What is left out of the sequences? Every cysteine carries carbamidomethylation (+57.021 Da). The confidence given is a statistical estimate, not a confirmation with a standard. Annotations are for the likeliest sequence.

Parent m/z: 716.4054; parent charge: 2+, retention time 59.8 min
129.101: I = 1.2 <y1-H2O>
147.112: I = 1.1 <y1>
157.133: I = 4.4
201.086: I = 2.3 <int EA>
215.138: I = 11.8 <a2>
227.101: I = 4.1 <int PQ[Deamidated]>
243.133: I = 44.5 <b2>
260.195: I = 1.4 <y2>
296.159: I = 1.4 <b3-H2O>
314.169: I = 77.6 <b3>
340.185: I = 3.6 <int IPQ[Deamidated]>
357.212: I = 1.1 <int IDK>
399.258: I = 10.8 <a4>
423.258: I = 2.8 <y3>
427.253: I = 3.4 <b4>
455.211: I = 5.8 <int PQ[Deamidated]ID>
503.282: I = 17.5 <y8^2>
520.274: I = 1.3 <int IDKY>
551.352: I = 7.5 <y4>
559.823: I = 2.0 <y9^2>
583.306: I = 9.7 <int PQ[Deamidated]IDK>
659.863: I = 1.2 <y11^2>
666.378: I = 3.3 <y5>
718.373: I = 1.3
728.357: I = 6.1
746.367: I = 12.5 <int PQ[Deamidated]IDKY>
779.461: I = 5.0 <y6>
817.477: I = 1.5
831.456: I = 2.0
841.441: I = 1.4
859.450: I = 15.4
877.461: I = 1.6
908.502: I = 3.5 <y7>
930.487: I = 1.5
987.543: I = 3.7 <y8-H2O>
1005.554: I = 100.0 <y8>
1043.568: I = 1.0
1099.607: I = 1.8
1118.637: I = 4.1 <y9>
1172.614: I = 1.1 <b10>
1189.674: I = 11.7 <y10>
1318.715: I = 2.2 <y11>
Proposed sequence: IEAIPQ[Deamidated]IDKYLK
Est. probability: 99%
PTMs: deamidation on Q6
Share of listed intensity explained: 90%
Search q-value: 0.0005
Protein's organism: Schistosoma japonicum
Neutral mass: 1430.796 Da
Order not fixed by the main ion series: none

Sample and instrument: The material is from Mus musculus. Recorded for this sample: material: neutrophils; treatment: fMLP; bait GST-Rac1-G15A; extract: GST-Rac1-G15A pull-down, high-pH reversed-phase fractions. Cleaved with trypsin. The measurements used Orbitrap Fusion Lumos as the mass spectrometer and HCD for fragmentation.